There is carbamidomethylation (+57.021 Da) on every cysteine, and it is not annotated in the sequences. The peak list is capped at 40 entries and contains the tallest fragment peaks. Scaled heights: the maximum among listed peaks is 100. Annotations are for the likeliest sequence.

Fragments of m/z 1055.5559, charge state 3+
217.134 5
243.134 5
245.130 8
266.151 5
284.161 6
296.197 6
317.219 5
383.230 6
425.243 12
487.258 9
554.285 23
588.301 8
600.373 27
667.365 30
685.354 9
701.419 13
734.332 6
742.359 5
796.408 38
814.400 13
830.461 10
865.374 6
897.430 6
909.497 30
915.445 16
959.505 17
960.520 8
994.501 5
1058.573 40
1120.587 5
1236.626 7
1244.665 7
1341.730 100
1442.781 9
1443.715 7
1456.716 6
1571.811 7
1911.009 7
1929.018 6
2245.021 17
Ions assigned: 1341.730 = y13, 1058.573 = y10, 796.408 = b7, 667.365 = b6, 909.497 = b8, 600.373 = y6, 554.285 = int(PVVEE), 959.505 = y9, 701.419 = y7, 425.243 = int(PVVE), 830.461 = y8, 1442.781 = y14, 487.258 = int(EPFI), 685.354 = int(PTEPFI), 588.301 = int(PFIET), 245.130 = int(PF), 1244.665 = y12, 1571.811 = y15, 1236.626 = b11, 1911.009 = y18-H2O, 296.197 = int(PVV), 284.161 = int(PSV), 1929.018 = y18, 383.230 = int(PSVV), 266.151 = int(PSV-H2O), 317.219 = y3, 243.134 = b2, 217.134 = int(PF-CO)
Putative peptide: EIPVVEEIPTEPFIETPSVVEETPSVVAK
Chance of being right: 98%
Other possibilities: none found
Formula: C144H230N30O49
Calculated monoisotopic mass: 3163.6428 Da
Precursor error: +1.0 ppm
Explained intensity: 82%
Protein: Eukaryotic translation initiation factor 4 gamma 1-like isoform X1 (eif4g1b, A0AC58HE06)
Species: Danio rerio
Neutral mass: 3163.646 Da

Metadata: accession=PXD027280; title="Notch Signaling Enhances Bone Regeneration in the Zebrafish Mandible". The origin of the sample is Danio rerio. Recorded for this sample: material: regenerating mandible tissue. The proteins were cleaved with trypsin. Analysis was carried out on Q Exactive HF. Where isotope peaks gave a fragment's charge, it was converted to its singly charged m/z.